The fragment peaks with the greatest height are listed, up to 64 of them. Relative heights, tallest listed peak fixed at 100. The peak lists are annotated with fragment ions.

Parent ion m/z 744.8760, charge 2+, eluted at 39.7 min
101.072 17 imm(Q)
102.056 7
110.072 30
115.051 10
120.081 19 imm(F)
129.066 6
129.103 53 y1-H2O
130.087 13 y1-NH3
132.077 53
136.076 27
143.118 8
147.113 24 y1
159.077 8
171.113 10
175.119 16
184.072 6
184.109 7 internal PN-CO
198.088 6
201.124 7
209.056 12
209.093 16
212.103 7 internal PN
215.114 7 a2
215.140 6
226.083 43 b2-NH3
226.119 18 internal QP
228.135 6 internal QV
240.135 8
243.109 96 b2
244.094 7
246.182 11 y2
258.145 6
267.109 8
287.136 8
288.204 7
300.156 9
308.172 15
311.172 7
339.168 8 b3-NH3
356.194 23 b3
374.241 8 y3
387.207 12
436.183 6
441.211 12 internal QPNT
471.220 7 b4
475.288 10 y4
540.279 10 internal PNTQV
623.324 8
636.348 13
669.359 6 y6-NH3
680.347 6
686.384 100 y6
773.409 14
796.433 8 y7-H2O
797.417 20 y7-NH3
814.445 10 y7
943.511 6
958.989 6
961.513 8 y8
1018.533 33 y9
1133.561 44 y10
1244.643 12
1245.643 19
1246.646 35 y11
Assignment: NQLDGFQPNTQVK
Confidence: 0.99
Lower-ranked matches: none found
Precursor mass error: +0.4 ppm; Intensity explained: 62%; Species: Homo sapiens; Observed mass: 1487.737 Da; Stretches of unproven order: N1-Q2, P8-N9

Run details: Taxonomy: Homo sapiens. The method of fragmentation was HCD.